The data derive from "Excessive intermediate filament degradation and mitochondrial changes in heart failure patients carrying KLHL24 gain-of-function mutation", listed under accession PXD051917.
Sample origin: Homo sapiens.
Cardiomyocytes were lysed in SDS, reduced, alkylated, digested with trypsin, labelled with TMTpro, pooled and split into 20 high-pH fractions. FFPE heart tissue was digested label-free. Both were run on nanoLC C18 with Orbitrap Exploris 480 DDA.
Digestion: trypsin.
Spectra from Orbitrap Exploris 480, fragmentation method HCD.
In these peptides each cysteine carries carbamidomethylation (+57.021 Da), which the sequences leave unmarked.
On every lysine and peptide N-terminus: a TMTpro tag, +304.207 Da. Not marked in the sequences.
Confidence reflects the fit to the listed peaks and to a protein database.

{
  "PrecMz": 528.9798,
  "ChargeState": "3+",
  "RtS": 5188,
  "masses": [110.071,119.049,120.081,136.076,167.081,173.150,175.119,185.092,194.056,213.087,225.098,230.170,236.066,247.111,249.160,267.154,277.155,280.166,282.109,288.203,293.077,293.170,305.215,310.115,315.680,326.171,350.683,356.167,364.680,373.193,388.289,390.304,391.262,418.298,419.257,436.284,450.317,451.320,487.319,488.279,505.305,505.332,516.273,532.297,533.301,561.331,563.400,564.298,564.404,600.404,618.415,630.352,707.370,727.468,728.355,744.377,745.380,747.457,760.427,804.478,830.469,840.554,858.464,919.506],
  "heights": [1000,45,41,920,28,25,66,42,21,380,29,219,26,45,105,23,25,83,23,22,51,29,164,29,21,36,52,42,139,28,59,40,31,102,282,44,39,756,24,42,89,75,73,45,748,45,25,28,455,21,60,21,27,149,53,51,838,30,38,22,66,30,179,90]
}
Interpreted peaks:
136.076  imm(Y)
185.092  PD-CO internal
213.087  PD internal
249.160  LY-CO internal
277.155  LY internal
305.215  whole tag
326.171  PDL internal
391.262  a1
419.257  b1
451.320  y1
505.305  a2
516.273  b2-NH3
533.301  b2
564.404  y2
630.352  b3
727.468  y3
728.355  b4-NH3
745.380  b4
830.469  a5
840.554  y4
858.464  b5
Top candidate: NNPDLYLK
Reliability: 99%
PTMs: only the fixed ones | Monoisotopic mass: 1583.9168 Da | Matched intensity: 64% | Protein match: Deoxyribonuclease TATDN1 (TATDN1, Q6P1N9) | Residues: 87-94 | Organism: Homo sapiens | Order not fixed by the main ion series: none